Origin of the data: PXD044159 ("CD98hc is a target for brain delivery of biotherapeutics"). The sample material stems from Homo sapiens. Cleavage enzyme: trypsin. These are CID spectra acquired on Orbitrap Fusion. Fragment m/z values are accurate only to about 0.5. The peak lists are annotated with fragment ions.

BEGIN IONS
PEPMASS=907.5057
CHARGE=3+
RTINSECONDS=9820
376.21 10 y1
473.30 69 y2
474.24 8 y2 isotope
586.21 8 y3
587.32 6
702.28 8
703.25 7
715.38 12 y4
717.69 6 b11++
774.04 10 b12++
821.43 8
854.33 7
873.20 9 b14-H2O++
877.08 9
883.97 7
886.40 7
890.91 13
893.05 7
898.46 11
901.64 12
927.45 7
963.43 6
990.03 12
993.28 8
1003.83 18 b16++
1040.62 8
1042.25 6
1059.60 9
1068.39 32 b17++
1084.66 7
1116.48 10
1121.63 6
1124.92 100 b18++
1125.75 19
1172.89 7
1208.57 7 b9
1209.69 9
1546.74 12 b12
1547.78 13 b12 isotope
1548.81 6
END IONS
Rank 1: [TMT6plex]-LGQPLLNENPQLSEGWEIPK[TMT6plex] [fairly confident, 90%]
Molecular formula: C118[13C]8H200N28[15N]2O36
Calculated mass: 2719.4951 Da
Error: +0.1 ppm
Bonds covered: 7 of 19
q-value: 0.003
Organism: Homo sapiens
Precursor neutral mass: 2719.495 Da
Residues the ladder does not order: L1-N9, P10-Q11, S13-W16